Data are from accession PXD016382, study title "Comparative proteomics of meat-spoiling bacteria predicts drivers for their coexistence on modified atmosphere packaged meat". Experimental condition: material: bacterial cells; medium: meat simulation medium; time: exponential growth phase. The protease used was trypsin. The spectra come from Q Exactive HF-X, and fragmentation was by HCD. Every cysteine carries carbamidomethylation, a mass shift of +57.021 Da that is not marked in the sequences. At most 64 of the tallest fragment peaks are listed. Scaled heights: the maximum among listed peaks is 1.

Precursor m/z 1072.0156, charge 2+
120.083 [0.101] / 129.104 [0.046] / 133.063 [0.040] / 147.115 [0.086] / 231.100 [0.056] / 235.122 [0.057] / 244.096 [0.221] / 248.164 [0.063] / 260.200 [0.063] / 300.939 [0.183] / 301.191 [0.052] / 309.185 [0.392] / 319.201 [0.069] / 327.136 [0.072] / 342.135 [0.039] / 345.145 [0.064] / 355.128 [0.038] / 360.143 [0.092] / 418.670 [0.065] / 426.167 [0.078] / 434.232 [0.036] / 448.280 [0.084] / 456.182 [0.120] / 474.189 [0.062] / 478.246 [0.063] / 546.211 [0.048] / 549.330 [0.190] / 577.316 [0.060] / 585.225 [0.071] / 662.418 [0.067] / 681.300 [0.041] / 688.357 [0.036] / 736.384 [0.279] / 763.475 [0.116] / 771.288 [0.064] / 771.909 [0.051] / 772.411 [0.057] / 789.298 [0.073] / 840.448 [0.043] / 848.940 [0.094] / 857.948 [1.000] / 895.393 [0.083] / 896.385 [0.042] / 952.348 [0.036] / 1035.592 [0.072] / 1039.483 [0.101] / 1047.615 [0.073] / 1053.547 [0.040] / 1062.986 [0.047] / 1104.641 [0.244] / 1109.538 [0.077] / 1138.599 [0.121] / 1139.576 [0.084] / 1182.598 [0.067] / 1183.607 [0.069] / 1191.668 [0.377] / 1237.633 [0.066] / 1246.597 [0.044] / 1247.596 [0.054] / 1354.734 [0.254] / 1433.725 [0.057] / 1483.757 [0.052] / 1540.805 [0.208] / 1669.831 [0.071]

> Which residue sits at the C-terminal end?
That is lysine (K).

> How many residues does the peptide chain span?
20 residues.

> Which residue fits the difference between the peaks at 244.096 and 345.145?
The interval measures 101.049 and matches threonine (T), residue mass 101.048.

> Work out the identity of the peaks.
ion	m/z
y1-H2O	129.104
y1	147.115
b2	244.096
y2	260.200
b3-H2O	327.136
internal TEE-H2O	342.135
b3	345.145
internal TEE	360.143
y4	448.280
b4-H2O	456.182
b4	474.189
y5	549.330
b5-H2O	585.225
y6	662.418
y7	763.475
b7-H2O	771.288
b7	789.298
y10	1047.615
y11	1104.641
y12	1191.668
y13	1354.734
y15	1540.805
y16	1669.831

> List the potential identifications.
DQTEEGEYSGGNLTLTSTLK
Chance of being right: 0.90

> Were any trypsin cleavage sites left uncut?
None present.

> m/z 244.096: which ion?
At m/z 244.096 the ion is b2, which denotes the first 2 residues (DQ), charge 1+.

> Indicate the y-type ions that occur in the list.
y1, y2, y4, y5, y6, y7, y10, y11, y12, y13, y15 and y16.